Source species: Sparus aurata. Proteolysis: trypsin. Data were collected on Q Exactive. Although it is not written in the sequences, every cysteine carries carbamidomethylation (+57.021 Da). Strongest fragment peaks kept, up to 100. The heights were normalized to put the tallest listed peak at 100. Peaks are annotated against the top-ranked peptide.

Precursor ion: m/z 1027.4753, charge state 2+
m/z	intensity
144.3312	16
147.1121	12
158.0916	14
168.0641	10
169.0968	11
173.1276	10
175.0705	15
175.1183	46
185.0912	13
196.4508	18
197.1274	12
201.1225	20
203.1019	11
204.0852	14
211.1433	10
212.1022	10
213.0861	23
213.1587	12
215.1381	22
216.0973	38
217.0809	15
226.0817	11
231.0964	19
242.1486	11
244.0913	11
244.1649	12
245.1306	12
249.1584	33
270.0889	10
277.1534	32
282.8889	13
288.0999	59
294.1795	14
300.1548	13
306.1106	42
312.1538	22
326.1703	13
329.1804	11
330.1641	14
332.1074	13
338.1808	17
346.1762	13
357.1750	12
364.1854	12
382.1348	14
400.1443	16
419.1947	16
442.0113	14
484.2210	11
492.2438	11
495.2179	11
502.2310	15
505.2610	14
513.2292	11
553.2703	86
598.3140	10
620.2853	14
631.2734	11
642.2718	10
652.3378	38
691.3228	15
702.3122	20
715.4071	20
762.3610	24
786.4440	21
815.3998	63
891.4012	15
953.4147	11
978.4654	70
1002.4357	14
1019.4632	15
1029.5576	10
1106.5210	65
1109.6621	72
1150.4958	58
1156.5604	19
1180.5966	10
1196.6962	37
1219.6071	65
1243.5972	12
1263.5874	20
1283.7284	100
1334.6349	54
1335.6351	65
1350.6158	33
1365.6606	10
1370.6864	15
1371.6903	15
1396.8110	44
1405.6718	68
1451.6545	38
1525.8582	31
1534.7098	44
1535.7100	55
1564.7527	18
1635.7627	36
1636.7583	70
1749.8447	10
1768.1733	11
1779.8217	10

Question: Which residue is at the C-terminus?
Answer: It is arginine (R).

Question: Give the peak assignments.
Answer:
* 175.1183 = y1
* 338.1808 = y2
* 553.2703 = y4
* 652.3378 = y5
* 815.3998 = y6
* 978.4654 = y7
* 1106.5210 = y8
* 1219.6071 = y9
* 1334.6349 = y10
* 1405.6718 = y11
* 1534.7098 = y12
* 1635.7627 = y13
* 175.0705 = b2
* 306.1106 = b3
* 419.1947 = b4
* 158.0916 = y1-17
* 288.0999 = b3-18
* 502.2310 = b5-18
* 631.2734 = b6-18
* 702.3122 = b7-18
* 300.1548 = internal ADL
* 346.1762 = internal MLT
* 357.1750 = internal DLQ
* 513.2292 = internal YYVS
* 1335.6351 = y10 M+1
* 1535.7100 = y12 M+1
* 1636.7583 = y13 M+1

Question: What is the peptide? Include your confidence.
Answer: SSMLTEADLQYYVSQYR, good, 90%